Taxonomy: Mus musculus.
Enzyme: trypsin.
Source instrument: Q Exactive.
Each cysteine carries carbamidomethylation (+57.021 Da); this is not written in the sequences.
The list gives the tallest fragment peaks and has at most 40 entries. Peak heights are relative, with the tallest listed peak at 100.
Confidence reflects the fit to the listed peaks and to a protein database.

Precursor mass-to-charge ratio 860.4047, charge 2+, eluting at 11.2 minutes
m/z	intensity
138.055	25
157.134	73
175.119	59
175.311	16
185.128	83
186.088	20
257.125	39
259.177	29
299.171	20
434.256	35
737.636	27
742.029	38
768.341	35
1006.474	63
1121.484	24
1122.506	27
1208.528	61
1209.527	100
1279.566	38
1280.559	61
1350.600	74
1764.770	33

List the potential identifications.
ALGQAASDSSGPEDMKR
Chance of being right: 99%

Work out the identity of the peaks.
b2 (185.128), y13 (1350.600), a2 (157.134), y9 (1006.474), y11 (1208.528), y1 (175.119), GQA internal (257.125), y12 (1279.566), y3 (434.256), y15++ (768.341), y10 (1121.484), GQ internal (186.088), LGQ internal (299.171)